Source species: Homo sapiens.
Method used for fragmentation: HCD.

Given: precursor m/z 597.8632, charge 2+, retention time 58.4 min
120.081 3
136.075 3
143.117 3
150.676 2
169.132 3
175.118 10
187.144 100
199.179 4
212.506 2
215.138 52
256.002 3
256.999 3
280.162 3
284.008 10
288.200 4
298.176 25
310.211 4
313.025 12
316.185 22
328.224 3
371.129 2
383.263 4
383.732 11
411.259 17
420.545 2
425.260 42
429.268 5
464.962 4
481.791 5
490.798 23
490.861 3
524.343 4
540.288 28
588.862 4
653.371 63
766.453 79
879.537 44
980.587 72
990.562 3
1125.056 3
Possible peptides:
- TLTLLLDHLR (prob. 99%)
Modified residues: none
Matched intensity: 90%
Bond coverage: 8 of 9
Protein: Rho GTPase-activating protein SYDE1 (SYDE1, Q6ZW31)
Residues: 528-537
Protein's organism: Homo sapiens
Neutral mass: 1193.712 Da
Annotated peaks:
175.118: y1
187.144: a2
215.138: b2
288.200: y2
298.176: b3-H2O
310.211: int. LTL-H2O
316.185: b3
328.224: int. LTL
383.732: y6 2+
411.259: b4-H2O
425.260: y3
429.268: b4
481.791: y8-H2O 2+
490.798: y8 2+
524.343: b5-H2O
540.288: y4
588.862: precursor-H2O 2+
653.371: y5
766.453: y6
879.537: y7
980.587: y8